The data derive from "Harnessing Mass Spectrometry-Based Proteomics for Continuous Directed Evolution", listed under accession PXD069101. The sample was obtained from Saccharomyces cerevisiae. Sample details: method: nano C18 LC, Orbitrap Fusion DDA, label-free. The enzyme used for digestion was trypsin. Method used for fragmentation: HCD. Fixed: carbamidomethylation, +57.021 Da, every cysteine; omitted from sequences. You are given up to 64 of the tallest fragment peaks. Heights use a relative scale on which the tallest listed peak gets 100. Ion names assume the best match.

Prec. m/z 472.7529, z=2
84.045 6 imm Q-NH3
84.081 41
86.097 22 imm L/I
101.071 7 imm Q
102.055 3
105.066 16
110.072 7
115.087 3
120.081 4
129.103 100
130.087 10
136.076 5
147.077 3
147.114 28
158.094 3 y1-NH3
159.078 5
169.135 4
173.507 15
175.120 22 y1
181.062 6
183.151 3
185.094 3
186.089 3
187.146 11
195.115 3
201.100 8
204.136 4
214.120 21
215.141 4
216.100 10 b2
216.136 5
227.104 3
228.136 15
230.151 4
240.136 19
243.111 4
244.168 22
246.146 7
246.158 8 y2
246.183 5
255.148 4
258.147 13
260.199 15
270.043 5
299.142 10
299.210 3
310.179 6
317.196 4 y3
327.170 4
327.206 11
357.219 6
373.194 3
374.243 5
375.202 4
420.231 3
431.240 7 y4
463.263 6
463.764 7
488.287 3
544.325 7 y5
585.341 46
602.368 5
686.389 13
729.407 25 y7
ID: SQGQINAAR 99%
Modified residues: none
Formula: C37H65N15O14
Monoisotopic mass: 943.4835 Da
Precursor mass error: +8.1 ppm
Share of listed intensity explained: 18%
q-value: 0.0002
From protein: Multiprotein-bridging factor 1 (MBF1, O14467)
Residues: 28-36
Species: Saccharomyces cerevisiae
Observed mass: 943.491 Da